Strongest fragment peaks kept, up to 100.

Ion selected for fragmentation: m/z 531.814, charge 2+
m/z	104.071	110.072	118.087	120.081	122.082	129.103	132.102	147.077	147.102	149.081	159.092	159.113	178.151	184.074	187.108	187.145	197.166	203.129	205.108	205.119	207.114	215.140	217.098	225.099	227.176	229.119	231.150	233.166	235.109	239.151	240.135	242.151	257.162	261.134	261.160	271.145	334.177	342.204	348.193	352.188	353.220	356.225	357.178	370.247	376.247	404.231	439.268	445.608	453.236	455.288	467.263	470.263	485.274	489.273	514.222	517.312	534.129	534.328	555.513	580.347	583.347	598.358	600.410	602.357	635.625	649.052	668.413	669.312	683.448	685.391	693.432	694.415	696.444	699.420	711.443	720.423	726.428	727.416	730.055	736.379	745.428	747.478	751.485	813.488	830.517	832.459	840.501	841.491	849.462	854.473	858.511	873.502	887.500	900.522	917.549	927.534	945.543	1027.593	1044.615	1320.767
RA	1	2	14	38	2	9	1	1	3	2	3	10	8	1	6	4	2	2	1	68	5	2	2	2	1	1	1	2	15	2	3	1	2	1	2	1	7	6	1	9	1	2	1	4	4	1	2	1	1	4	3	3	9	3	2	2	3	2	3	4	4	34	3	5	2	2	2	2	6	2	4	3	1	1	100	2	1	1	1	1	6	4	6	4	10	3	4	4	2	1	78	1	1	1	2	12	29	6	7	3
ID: KQLDLLFSV
Confidence: almost certain, 99%
Alternatives: none in contention
Mods: none | Elemental formula: C50H83N11O14 | Share of listed intensity explained: 76% | Backbone bonds with an ion: 7 of 8 | Protein match: CUB domain-containing protein 1 (CDCP1, Q9H5V8) | Protein positions: 649-657 | Species: Homo sapiens | Stretches of unproven order: K1-Q2
Ion assignments: 118.087 y(1); 120.081 imm(F); 187.108 y(2)-H2O; 205.119 y(2); 207.114 internal-FS-CO; 217.098 internal-FS-H2O; 227.176 internal-LL; 229.119 internal-LD; 233.166 internal-LF-CO; 235.109 internal-FS; 239.151 b(2)-H2O; 240.135 b(2)-NH3; 242.151 internal-QL; 257.162 b(2); 261.160 internal-LF; 334.177 y(3)-H2O; 342.204 internal-LDL; 348.193 internal-LFS; 352.188 y(3); 353.220 b(3)-NH3; 356.225 b(6) 2+; 357.178 internal-QLD; 370.247 b(3); 455.288 internal-LDLL; 467.263 b(4)-H2O; 470.263 internal-QLDL; 485.274 b(4); 489.273 internal-DLLF; 580.347 b(5)-H2O; 598.358 b(5); 683.448 a(6); 693.432 b(6)-H2O; 694.415 b(6)-NH3; 711.443 b(6); 830.517 a(7); 840.501 b(7)-H2O; 841.491 b(7)-NH3; 858.511 b(7); 917.549 a(8); 927.534 b(8)-H2O; 945.543 b(8)

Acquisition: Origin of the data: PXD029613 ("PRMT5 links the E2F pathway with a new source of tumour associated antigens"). In terms of species, the sample is from Homo sapiens. HLA class I complexes immunoprecipitated with W6/32 antibody, eluted with acetic acid, peptides separated on ProSwift RP-1S into two pooled fractions (even/odd), label-free, Orbitrap Fusion Lumos. Sample details: strain: HCT116; material: colon cancer cells. The peptides under study were measured in the absence of a protease digestion step. Spectra were acquired on Orbitrap Fusion Lumos.